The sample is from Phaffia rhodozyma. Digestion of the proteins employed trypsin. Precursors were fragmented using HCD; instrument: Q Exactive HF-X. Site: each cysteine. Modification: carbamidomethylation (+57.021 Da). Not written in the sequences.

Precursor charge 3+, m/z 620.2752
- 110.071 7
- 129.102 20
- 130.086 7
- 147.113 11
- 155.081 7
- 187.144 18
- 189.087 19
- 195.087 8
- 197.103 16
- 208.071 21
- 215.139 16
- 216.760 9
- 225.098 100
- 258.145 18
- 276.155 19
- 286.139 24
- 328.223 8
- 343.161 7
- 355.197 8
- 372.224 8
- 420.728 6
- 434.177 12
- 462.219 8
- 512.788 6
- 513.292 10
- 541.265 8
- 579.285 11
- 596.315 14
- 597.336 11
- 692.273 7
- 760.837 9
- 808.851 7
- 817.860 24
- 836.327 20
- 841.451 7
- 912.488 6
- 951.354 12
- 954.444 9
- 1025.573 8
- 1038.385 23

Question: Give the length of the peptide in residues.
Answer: Residue count: 17.

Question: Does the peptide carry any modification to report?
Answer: Yes. Modification list: a diglycine remnant of ubiquitin on K7.

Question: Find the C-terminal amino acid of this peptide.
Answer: The residue is lysine (K).

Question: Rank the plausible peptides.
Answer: SHPSGLK[GG]SDGSDDADEK, 99%

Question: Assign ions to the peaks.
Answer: 225.098 (b2), 817.860 (y15 2+), 1038.385 (y10), 129.102 (y1-H2O), 836.327 (y8), 276.155 (y2), 258.145 (y2-H2O), 197.103 (a2), 951.354 (y9), 147.113 (y1), 579.285 (b6), 597.336 (internal-PSGLK[GG]), 462.219 (y4), 355.197 (internal-PSGL), 808.851 (y15-H2O 2+), 110.071 (imm H), 130.086 (y1-NH3), 692.273 (y6)

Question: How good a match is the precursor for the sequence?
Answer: Error in ppm: +3.3 (calculated m/z 620.2732).

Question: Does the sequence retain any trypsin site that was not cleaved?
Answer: No.

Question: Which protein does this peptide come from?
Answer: Predicted K /H-antiporter (A0A0F7SMC5), residues 776 to 792.